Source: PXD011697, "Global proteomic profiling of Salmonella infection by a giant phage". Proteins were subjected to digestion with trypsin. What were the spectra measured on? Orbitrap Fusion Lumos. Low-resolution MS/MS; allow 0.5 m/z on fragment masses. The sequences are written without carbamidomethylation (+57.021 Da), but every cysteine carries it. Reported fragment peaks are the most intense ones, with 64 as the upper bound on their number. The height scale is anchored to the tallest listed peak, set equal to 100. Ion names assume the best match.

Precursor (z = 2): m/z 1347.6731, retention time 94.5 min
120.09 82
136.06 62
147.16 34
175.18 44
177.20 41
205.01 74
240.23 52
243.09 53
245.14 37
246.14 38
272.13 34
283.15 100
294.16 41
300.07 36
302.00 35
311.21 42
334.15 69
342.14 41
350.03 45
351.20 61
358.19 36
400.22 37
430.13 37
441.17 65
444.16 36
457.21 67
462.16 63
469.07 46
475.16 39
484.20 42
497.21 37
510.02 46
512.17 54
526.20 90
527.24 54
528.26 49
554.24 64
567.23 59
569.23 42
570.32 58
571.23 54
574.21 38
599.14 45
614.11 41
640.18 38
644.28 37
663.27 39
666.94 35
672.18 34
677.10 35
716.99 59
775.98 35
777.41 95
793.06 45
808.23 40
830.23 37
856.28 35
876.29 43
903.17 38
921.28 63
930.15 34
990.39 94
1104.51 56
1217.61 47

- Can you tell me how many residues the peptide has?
  Peptide length = 23 residues.

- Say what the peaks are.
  [(147.16, "y1 +K"), (294.16, "y2 +F"), (567.23, "y4 +CL"), (777.41, "y6 +PI"), (990.39, "y8 +GR"), (1104.51, "y9 +N"), (1217.61, "y10 +I"), (205.01, "b2 +GF"), (334.15, "b3 +E"), (462.16, "b4 +Q"), (808.23, "b7 +CGE"), (921.28, "b8 +L"), (444.16, "b4-H2O"), (120.09, "Imm-F")]

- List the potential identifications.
  GFEQCGELLSENIINGRPICLFK
Confidence: 99%

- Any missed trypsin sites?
  No site was missed.

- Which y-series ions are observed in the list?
  y1, y2, y4, y6, y8, y9 and y10.

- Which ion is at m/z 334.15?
  m/z 334.15 is labelled b3, which refers to the first 3 residues (GFE), charge 1+.

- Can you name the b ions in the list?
  b2, b3, b4, b7 and b8.